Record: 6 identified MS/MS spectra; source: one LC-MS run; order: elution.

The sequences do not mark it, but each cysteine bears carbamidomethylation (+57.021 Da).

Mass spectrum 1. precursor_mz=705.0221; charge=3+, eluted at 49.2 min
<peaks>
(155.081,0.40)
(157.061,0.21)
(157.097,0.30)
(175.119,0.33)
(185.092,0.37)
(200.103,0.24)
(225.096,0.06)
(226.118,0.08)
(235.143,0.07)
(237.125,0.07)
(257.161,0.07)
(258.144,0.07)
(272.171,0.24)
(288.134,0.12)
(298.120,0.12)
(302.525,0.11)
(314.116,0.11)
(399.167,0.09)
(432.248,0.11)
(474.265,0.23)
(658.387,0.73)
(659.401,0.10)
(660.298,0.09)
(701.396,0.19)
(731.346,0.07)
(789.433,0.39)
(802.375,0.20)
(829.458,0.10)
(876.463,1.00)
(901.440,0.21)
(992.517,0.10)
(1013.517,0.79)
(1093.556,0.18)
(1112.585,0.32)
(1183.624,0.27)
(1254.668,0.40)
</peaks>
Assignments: [(175.119, "y1 +R"), (658.387, "y6"), (789.433, "y7 +M"), (876.463, "y8 +S"), (1013.517, "y9 +H"), (1112.585, "y10 +V"), (1183.624, "y11 +A"), (1254.668, "y12 +A"), (200.103, "b3 +GAA"), (257.161, "y2-NH3"), (157.097, "int(PS-CO)"), (185.092, "int(PS)"), (225.096, "int(HS)")]
Hits:
- GAAPSM(+15.99)GSAIAAVHSMPTSVVR	0.90
Elemental formula: C88H149N27O29S2; Calculated monoisotopic mass: 2112.0456 Da; Precursor neutral mass: 2112.044 Da
Probable co-eluting peptide: EWTYQNIAQQK (2+, m/z 704.85): y4 474.265, y6 701.396, y8 992.517, y9 1093.556

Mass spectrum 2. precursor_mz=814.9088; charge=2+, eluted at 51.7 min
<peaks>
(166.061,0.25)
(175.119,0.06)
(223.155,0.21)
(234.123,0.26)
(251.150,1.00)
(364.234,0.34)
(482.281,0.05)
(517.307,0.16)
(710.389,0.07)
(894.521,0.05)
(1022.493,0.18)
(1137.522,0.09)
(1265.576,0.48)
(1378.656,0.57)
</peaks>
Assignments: [(175.119, "y1 +R"), (517.307, "y5"), (1022.493, "y10"), (1137.522, "y11 +D"), (1265.576, "y13 +GA"), (1378.656, "y14 +L"), (251.150, "b2 +LH"), (364.234, "b3 +L"), (223.155, "a2")]
Hits:
- LHLGADGTMTDALASR	0.90
Elemental formula: C67H113N21O24S; Calculated monoisotopic mass: 1627.7988 Da; Precursor neutral mass: 1627.803 Da

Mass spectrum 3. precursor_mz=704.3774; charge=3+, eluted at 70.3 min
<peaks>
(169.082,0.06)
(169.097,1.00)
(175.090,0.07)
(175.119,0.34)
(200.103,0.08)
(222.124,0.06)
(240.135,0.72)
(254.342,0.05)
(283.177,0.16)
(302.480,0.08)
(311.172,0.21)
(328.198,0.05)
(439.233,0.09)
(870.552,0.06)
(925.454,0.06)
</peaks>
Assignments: [(175.119, "y1 +R"), (870.552, "y7"), (169.097, "b2 +AP"), (240.135, "b3 +A"), (311.172, "b4 +A"), (439.233, "b5 +Q"), (222.124, "b3-H2O"), (283.177, "a4"), (200.103, "int(AQ)")]
Hits:
- APAAQTTSPETADLLEALRR	0.90
Elemental formula: C89H151N27O32; Calculated monoisotopic mass: 2110.1018 Da; Precursor neutral mass: 2110.110 Da

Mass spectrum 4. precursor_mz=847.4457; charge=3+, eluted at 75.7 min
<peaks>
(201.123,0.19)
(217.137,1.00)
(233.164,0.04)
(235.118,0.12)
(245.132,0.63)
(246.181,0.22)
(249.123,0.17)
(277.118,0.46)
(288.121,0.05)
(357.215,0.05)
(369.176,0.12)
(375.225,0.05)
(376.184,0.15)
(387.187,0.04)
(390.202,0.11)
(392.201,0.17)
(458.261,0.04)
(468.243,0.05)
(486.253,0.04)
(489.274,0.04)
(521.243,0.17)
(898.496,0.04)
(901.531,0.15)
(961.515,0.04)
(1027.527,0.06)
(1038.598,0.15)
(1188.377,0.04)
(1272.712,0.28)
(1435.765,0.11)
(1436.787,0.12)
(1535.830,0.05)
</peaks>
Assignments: [(246.181, "y2 +VK"), (375.225, "y3 +E"), (901.531, "y9"), (1038.598, "y10 +H"), (1272.712, "y12 +PH"), (1435.765, "y13 +Y"), (245.132, "b2 +ML"), (392.201, "b3 +F"), (521.243, "b4 +E"), (357.215, "y3-H2O"), (217.137, "a2"), (201.123, "int(TV)"), (235.118, "int(PH)"), (249.123, "int(FE-CO)"), (277.118, "int(FE)"), (288.121, "int(GET)"), (387.187, "int(VGET)"), (390.202, "int(LFE)"), (489.274, "int(LFEV)")]
Hits:
- MLFEVGETVVYPHHGAATIIEVK	0.90
Elemental formula: C117H182N28O33S; Calculated monoisotopic mass: 2539.3145 Da; Precursor neutral mass: 2539.315 Da

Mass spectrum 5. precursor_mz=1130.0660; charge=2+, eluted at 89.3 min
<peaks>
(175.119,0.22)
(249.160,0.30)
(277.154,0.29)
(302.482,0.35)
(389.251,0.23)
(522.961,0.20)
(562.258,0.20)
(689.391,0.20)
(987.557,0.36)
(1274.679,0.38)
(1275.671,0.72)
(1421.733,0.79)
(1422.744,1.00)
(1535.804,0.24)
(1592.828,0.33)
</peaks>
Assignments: [(175.119, "y1 +R"), (389.251, "y3 +LT"), (689.391, "y6 +GKD"), (987.557, "y9 +AQV"), (1274.679, "y12 +TAD"), (1421.733, "y13 +F"), (277.154, "b2 +IY"), (249.160, "a2"), (1422.744, "y13+i")]
Hits:
- IYEDFGLFTADAQVGKDLTR	0.90
Elemental formula: C102H155N25O33; Calculated monoisotopic mass: 2258.1219 Da; Precursor neutral mass: 2258.117 Da

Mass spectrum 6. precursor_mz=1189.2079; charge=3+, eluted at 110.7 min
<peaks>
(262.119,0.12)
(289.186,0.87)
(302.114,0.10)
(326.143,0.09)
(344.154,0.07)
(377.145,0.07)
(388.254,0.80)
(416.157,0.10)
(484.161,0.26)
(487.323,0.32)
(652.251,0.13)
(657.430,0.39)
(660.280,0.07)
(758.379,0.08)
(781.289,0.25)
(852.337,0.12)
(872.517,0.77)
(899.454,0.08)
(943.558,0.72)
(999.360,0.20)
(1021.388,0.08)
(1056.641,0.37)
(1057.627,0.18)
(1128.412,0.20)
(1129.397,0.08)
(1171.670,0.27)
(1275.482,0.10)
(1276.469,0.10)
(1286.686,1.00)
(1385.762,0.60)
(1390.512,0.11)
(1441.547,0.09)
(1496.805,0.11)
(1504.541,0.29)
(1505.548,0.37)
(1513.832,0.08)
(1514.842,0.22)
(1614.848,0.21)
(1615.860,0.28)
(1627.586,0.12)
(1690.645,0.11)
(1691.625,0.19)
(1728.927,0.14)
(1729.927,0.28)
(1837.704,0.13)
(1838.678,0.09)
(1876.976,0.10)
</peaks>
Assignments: [(289.186, "y3 +AAK"), (388.254, "y4 +V"), (487.323, "y5 +V"), (657.430, "y7 +GL"), (872.517, "y9 +SQ"), (943.558, "y10 +A"), (1056.641, "y11 +L"), (1171.670, "y12 +D"), (1286.686, "y13 +D"), (1385.762, "y14 +V"), (1513.832, "y15 +Q"), (1614.848, "y16 +T"), (1728.927, "y17 +N"), (484.161, "b4"), (652.251, "b6 +PA"), (781.289, "b7 +E"), (852.337, "b8 +A"), (999.360, "b9 +M(+15.99)"), (1128.412, "b10 +E"), (1275.482, "b11 +F"), (1504.541, "b13 +ND"), (1690.645, "b14 +W"), (1837.704, "b15 +F"), (1496.805, "y15-NH3"), (262.119, "int(FN)"), (302.114, "int(DW)"), (344.154, "int(NTQ)"), (377.145, "int(FND)"), (416.157, "int(NDW)"), (1505.548, "b13+i"), (1615.860, "y16+i"), (1729.927, "y17+i")]
Hits:
- GCEHPAEAM(+15.99)EFNDWFNTQVDDLASQGLVVAAK	0.99
Elemental formula: C154H229N41O53S2; Calculated monoisotopic mass: 3564.5926 Da; Precursor neutral mass: 3564.602 Da

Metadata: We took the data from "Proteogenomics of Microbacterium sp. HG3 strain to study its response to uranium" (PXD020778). Source species: Microbacterium sp. The sample: strain: HG3. The digesting enzyme was trypsin. What were the spectra measured on? Q Exactive HF.